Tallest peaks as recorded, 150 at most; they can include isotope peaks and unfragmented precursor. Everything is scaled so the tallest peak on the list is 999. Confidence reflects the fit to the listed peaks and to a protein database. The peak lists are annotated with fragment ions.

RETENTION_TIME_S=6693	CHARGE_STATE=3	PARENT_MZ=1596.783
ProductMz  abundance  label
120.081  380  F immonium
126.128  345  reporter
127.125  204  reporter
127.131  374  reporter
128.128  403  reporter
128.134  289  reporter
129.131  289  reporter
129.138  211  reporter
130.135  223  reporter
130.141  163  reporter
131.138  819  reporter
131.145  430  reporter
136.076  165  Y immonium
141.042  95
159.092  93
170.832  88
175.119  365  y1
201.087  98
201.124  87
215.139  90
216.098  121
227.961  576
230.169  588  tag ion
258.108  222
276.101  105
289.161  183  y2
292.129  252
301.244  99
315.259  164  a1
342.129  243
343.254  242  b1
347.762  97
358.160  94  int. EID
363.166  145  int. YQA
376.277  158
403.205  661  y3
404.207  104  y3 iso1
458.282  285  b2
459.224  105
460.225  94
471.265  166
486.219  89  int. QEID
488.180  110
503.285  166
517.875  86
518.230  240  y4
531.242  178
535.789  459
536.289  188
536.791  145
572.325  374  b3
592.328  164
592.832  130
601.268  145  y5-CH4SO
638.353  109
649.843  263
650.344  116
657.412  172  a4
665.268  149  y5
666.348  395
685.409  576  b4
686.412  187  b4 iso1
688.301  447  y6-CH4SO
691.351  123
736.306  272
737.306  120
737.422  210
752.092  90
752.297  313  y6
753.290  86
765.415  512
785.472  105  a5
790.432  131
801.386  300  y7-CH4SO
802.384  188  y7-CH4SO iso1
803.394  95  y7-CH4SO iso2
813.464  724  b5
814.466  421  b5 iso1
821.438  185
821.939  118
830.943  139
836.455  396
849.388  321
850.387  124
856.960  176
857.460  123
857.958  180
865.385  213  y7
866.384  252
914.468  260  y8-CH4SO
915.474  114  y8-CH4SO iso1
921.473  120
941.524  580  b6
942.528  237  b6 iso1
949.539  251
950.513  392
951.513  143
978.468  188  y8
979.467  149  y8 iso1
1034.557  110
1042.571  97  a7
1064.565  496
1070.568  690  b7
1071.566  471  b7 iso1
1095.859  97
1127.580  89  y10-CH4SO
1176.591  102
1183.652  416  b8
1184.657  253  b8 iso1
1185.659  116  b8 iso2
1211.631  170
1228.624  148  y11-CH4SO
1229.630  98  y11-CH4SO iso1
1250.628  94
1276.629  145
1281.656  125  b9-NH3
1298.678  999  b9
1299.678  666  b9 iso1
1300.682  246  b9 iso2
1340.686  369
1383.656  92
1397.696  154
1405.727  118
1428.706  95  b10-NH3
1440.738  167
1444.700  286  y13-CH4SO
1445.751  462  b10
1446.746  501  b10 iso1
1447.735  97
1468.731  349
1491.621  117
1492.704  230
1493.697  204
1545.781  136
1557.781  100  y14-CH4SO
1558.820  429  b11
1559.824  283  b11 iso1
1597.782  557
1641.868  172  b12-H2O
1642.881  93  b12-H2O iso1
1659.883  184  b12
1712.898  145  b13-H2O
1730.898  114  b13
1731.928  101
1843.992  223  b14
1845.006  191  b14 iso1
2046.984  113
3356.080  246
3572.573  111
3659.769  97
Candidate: [+229.1629]-LDNLQQEIDFLTALYQAELSQM[+15.9949]QTQISETNVILSM[+15.9949]DNNR
Estimated confidence: 99%
Modifications: a TMT 6/10/11-plex tag on the N-terminus, oxidation on M22 and oxidation on M35 | Source protein: Keratin, type II cytoskeletal 1 (KRT1, P04264) | Taxon: Homo sapiens

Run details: Derived from Drosophila melanogaster. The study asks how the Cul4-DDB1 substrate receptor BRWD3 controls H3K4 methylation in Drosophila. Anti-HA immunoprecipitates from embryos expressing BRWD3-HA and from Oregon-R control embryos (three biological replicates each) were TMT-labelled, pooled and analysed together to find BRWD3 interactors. The sample: material: embryos; time: 18-24 h after egg laying; extract: anti-HA immunoprecipitation; mixed conditions: BRWD3-HA IP and Oregon-R control IP, 3 replicates each. The digestion used trypsin. Acquisition: HCD on Orbitrap Fusion.